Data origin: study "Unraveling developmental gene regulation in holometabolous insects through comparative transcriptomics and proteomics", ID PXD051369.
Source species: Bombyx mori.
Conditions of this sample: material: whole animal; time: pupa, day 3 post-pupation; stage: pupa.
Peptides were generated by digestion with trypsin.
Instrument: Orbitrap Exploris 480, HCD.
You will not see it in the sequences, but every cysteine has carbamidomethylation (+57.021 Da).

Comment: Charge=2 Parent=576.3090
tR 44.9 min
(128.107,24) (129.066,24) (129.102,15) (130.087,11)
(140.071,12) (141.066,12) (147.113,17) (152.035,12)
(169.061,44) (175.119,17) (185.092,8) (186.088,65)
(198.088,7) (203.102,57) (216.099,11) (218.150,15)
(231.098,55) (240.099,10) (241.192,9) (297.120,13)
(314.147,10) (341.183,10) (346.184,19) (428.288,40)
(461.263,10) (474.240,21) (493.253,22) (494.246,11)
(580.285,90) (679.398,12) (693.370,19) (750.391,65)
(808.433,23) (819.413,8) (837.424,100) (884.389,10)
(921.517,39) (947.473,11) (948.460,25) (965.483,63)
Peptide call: TELENHPLAK
Certainty: 0.99
Other possibilities: none
Mods: none
Formula: C50H82N14O17
Calculated monoisotopic mass: 1150.5982 Da
Mass error: +4.5 ppm
Intensity explained: 28%
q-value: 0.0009
Measured neutral mass: 1150.603 Da
Peptide ends: one end was not made by the enzyme
Annotation:
y1-H2O	129.102
y1-NH3	130.087
y1	147.113
a2	203.102
y2	218.150
b2	231.098
y4	428.288
y8 2+	461.263
b9-H2O 2+	494.246
y7	808.433
y8	921.517